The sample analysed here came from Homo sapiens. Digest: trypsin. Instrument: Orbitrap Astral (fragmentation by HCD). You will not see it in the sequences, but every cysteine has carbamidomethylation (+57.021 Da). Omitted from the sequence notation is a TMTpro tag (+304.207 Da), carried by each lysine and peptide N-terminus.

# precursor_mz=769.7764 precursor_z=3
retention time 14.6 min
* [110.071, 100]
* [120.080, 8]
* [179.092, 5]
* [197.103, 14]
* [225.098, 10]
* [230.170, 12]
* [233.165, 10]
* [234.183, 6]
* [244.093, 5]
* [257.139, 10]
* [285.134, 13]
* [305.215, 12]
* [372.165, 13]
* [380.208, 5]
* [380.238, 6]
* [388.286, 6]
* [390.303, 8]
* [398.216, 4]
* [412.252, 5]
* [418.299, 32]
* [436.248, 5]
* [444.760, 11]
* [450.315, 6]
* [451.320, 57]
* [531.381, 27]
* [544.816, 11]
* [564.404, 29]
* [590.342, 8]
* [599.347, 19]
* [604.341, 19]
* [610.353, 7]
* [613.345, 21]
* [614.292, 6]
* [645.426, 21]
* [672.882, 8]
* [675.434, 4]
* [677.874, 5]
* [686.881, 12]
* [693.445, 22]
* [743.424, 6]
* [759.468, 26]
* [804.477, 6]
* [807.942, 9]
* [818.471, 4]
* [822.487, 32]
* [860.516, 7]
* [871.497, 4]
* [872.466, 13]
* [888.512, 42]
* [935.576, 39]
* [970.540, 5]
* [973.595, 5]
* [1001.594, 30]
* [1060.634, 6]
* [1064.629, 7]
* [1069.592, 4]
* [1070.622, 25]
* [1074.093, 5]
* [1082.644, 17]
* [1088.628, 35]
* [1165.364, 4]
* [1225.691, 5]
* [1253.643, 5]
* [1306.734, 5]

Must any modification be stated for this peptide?
The answer is no.

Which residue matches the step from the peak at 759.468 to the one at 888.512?
The residue matching the gap of 129.044 is glutamate (E), residue mass 129.043.

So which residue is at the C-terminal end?
The residue is lysine (K).

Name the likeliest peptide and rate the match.
LINNELSHFLEEIK (99%)

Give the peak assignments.
- 451.320: y1
- 564.404: y2
- 693.445: y3
- 822.487: y4
- 935.576: y5
- 1082.644: y6
- 610.353: y7++
- 1306.734: y8
- 418.299: b1
- 531.381: b2
- 645.426: b3
- 759.468: b4
- 888.512: b5
- 1001.594: b6
- 1088.628: b7
- 1225.691: b8
- 613.345: b8++
- 686.881: b9++
- 743.424: b10++
- 807.942: b11++
- 872.466: b12++
- 675.434: y3-H2O
- 804.477: y4-H2O
- 1064.629: y6-H2O
- 1070.622: b7-H2O
- 604.341: b8-H2O++
- 677.874: b9-H2O++
- 390.303: a1
- 860.516: a5
- 973.595: a6
- 1060.634: a7
- 197.103: int(SH-CO)
- 225.098: int(SH)
- 244.093: int(NE)
- 257.139: int(HF-CO)
- 285.134: int(HF)
- 372.165: int(SHF)
- 398.216: int(HFL)
- 110.071: H immonium
- 120.080: F immonium
- 305.215: whole tag

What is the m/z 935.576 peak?
m/z 935.576 is due to y5, that is, the last 5 residues (LEEIK), charge 1+.

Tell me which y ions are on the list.
y1, y2, y3, y4, y5, y6, y7 and y8.

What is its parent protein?
Protein S100-B (S100B, P04271), residues 36 to 49.